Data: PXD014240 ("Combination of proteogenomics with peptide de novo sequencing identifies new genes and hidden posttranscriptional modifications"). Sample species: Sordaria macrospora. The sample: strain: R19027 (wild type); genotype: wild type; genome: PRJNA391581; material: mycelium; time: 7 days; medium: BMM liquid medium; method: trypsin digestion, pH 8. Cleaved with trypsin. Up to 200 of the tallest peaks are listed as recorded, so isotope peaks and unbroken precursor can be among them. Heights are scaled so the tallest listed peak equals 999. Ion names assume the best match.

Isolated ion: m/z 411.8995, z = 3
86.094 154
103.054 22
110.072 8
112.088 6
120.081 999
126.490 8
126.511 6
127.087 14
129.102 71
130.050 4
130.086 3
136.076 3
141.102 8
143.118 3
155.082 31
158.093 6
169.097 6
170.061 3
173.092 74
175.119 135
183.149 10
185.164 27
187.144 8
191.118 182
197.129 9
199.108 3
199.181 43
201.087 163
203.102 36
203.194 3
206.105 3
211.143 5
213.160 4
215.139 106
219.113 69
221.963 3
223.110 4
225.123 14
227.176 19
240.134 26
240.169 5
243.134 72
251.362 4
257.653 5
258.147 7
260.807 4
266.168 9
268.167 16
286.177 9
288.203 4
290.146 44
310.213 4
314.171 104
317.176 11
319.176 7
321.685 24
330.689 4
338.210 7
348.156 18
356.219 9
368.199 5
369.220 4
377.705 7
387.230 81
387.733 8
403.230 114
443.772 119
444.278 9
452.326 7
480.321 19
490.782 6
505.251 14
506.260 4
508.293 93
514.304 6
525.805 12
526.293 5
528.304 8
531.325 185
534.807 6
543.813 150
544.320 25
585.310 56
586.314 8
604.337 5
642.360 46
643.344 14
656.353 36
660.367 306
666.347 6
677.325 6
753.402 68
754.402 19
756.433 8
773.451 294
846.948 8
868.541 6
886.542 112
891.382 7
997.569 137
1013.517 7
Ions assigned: 112.088 Imm-R-NH3, 120.081 Imm-F, 158.093 y1-NH3, 173.092 int AE-CO, 175.119 y1, 191.118 a2, 199.181 int LL-CO, 201.087 int AE, 215.139 int EL-CO, 219.113 b2, 225.123 int EL-H2O, 227.176 int LL, 240.134 int EK-H2O, 243.134 int EL, 257.653 y4-NH3²⁺, 258.147 int EK, 266.168 y4²⁺, 290.146 y2, 314.171 int AEL, 321.685 y5-H2O²⁺, 330.689 y5²⁺, 338.210 int ELL-H2O, 348.156 b3, 356.219 int ELL, 387.230 y6²⁺, 387.733 y6²⁺ iso1, 403.230 y3, 443.772 y7²⁺, 508.293 y8²⁺, 531.325 y4, 534.807 y9-H2O²⁺, 543.813 y9²⁺, 642.360 y5-H2O, 643.344 y5-NH3, 660.367 y5, 773.451 y6, 886.542 y7, 997.569 y8-H2O
Suggested sequence: FAELLEKIDR (confident, 99%)
Mods: none
Chemical formula: C56H92N14O17
Mass error: +0.1 ppm
Backbone bonds with an ion: 9 of 9
Protein: Elongation factor 1-alpha (TEF, Q09069)
Protein's organism: Sordaria macrospora
Observed mass: 1232.677 Da
Residues the ladder does not order: none